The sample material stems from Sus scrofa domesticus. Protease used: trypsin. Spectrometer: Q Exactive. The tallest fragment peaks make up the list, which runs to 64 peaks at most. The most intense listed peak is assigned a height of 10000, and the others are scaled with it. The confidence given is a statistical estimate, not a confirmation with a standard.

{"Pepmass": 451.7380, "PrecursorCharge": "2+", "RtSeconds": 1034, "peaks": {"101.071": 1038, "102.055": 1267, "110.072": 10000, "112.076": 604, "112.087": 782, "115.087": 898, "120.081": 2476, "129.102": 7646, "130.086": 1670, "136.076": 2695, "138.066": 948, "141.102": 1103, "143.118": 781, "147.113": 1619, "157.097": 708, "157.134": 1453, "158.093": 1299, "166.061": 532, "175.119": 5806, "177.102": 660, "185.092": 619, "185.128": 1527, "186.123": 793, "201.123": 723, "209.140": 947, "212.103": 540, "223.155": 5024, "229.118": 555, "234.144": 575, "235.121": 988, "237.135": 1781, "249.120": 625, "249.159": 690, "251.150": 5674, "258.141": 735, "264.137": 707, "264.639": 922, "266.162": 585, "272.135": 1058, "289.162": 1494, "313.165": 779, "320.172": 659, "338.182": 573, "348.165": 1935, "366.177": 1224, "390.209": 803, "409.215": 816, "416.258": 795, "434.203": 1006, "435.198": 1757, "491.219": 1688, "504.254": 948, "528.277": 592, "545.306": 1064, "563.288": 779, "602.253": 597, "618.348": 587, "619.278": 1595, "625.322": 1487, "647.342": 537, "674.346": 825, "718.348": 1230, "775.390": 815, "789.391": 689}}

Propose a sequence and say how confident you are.
LAVQSDGGR
Certainty: 99%

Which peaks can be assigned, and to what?
101.071: immonium Q
112.087: immonium R-NH3
157.134: a2
158.093: y1-NH3
175.119: y1
185.128: b2
272.135: y3-NH3
289.162: y3
491.219: y5
602.253: y6-NH3
619.278: y6
718.348: y7
789.391: y8

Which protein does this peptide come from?
Phosphatidylcholine transfer protein (A0A8D1I639), residues 160 to 168; number of other genes with the same peptide: 2.

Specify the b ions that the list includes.
b2.